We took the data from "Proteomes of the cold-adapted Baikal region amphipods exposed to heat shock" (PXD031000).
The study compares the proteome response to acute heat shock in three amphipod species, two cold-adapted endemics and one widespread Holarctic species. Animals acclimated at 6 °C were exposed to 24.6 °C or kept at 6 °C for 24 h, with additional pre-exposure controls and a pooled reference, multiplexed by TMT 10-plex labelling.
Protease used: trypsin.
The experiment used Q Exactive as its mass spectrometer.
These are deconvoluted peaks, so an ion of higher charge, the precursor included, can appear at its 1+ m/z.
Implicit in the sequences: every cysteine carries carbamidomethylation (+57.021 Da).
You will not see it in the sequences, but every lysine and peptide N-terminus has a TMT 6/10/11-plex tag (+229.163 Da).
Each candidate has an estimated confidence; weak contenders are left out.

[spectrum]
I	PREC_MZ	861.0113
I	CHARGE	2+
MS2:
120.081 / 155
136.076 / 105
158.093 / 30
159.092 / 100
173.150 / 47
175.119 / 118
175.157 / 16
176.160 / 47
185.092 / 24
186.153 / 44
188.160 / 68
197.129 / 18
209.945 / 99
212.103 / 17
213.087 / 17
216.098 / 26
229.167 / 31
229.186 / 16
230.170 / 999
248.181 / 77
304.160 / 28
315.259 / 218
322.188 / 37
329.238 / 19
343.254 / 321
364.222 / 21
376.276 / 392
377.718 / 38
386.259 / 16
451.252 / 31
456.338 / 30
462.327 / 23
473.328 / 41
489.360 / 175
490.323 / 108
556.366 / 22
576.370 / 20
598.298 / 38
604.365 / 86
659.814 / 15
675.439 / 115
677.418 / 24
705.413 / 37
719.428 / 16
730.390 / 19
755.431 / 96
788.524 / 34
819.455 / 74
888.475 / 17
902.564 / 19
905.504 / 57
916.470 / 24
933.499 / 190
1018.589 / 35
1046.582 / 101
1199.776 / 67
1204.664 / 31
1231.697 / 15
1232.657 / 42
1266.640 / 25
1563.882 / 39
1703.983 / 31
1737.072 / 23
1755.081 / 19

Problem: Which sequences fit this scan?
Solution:
* IFNTNNLWIK, probability 0.99

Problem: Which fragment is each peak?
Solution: 120.081 = imm(F); 159.092 = imm(W); 216.098 = int(NT); 230.170 = whole tag; 315.259 = a1; 343.254 = b1; 376.276 = y1; 462.327 = a2; 489.360 = y2; 490.323 = b2; 576.370 = a3; 604.365 = b3; 675.439 = y3; 677.418 = a4; 705.413 = b4; 788.524 = y4; 819.455 = b5; 902.564 = y5; 905.504 = a6; 916.470 = b6-NH3; 933.499 = b6; 1018.589 = a7; 1046.582 = b7; 1204.664 = a8; 1231.697 = y8; 1232.657 = b8

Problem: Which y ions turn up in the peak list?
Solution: y1, y2, y3, y4, y5 and y8.

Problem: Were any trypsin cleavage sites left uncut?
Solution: No site was missed.

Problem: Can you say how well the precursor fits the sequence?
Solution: Calculation gives m/z 861.0112, hence an error of +0.2 ppm.

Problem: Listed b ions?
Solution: b1, b2, b3, b4, b5, b6, b7 and b8.